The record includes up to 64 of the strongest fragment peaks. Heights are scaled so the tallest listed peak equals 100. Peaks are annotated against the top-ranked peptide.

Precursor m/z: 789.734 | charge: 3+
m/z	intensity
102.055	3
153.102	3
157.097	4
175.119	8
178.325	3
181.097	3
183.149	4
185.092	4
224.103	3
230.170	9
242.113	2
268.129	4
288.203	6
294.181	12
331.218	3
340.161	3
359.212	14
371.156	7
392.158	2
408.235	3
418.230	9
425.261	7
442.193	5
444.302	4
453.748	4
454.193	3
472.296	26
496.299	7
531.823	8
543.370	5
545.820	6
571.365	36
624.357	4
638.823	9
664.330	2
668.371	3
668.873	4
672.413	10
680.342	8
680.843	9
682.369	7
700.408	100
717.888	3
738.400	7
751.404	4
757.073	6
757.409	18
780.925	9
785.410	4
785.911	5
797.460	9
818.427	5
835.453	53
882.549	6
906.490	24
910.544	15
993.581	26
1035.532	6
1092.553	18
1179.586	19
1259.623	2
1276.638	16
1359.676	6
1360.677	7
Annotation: E immonium = 102.055, PS-CO internal = 157.097, y(1)+ = 175.119, PS internal = 185.092, PSG-H2O internal = 224.103, tag ion = 230.170, PSG internal = 242.113, y(2)+ = 288.203, a(1)+ = 331.218, PNQ internal = 340.161, b(1)+ = 359.212, PSGE internal = 371.156, PLT(+79.97) internal = 392.158, y(3)-NH3+ = 408.235, y(7)++ = 418.230, y(3)+ = 425.261, PSGEA internal = 442.193, a(2)+ = 444.302, y(8)++ = 453.748, b(2)+ = 472.296, y(4)+ = 496.299, a(3)+ = 543.370, b(3)+ = 571.365, y(5)+ = 624.357, y(12)++ = 638.823, a(4)+ = 672.413, y(13)-H3PO4++ = 680.342, y(13)-H3PO4++ iso1 = 680.843, b(4)+ = 700.408, y(6)+ = 738.400, prec-H3PO4+++ = 757.073, y(15)-H3PO4++ = 785.410, y(15)-H3PO4++ iso1 = 785.911, b(5)+ = 797.460, y(7)-NH3+ = 818.427, y(7)+ = 835.453, a(6)+ = 882.549, y(8)+ = 906.490, b(6)+ = 910.544, b(7)-H3PO4+ = 993.581, y(9)+ = 1035.532, y(10)+ = 1092.553, y(11)+ = 1179.586, y(12)-NH3+ = 1259.623, y(12)+ = 1276.638, y(13)-H3PO4+ = 1359.676, y(13)-H3PO4+ iso1 = 1360.677
Leading candidate: (+229.16)-ELVEPLT(+79.97)PSGEAPNQAHLR (confidence 99%)
Molecular formula: C97[13C]4H165N27[15N]O35P | Calculated monoisotopic mass: 2366.1834 Da | Matched intensity: 85% | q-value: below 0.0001 | Neutral mass: 2366.180 Da | Residues the ladder does not order: none

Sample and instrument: This one is from Mus musculus. Sample conditions: strain: C57BL/6J; material: quadriceps muscle; extract: TiO2 phosphopeptide enrichment (acetyl-lysine flow-through); sex: female; mixed groups: young, aged, aged + Corylin, pooled reference. The digestion used trypsin. Instrument = Orbitrap Fusion Lumos.